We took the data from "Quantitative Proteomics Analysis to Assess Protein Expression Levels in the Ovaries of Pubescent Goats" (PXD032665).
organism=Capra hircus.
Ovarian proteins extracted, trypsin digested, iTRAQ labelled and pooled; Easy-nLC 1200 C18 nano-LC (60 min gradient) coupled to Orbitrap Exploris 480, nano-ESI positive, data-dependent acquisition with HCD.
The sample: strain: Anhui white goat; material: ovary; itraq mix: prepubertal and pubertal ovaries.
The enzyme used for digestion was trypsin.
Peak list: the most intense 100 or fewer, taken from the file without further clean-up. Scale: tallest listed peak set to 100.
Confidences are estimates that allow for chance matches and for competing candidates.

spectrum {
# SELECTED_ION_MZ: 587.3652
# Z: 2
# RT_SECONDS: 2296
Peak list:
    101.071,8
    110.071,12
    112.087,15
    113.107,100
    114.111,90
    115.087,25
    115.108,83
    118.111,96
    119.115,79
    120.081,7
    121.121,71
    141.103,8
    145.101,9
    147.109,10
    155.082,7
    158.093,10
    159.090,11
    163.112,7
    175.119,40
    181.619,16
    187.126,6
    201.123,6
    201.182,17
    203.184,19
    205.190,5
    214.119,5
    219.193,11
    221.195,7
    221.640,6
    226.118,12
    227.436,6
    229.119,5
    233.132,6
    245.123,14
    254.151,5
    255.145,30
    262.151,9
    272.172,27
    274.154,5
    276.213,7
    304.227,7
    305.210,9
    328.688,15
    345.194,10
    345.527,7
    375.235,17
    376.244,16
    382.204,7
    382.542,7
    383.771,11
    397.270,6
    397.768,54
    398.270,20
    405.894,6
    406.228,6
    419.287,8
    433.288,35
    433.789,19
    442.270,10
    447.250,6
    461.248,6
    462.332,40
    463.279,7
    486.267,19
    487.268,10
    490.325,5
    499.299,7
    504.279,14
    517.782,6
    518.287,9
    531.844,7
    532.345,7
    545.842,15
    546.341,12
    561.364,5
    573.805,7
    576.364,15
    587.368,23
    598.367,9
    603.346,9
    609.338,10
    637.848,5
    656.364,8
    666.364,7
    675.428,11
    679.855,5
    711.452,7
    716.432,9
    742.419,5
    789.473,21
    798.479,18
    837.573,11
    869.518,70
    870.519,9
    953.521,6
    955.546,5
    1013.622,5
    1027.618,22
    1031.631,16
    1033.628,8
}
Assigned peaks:
  175.12 y1+ +R
  272.17 y2+ +P
  499.30 y4+ +NI
  598.37 y5+ +V
  711.45 y6+ +L
  798.48 y7+ +S
  376.24 b1+ +[+304.2054]-A
  463.28 b2+ +S
  576.36 b3+ +L
  675.43 b4+ +V
  789.47 b5+ +N
  158.09 y1-NH3+
  255.15 y2-NH3+
  587.37 p++
  112.09 imm. R-NH3
  305.21 intact tag
  113.11 reporter
  114.11 reporter
  115.11 reporter
  118.11 reporter
  119.12 reporter
  121.12 reporter
Hits: {"[+304.2054]-ASLVNIPR": "99%"}
Molecular formula: C45[13C]7H92N15[15N]O14
Calculated monoisotopic mass: 1172.7184 Da
Share of listed intensity explained: 47%
Cleavages seen: 7 of 7
Observed mass: 1172.716 Da
Order not shown by the fragments: none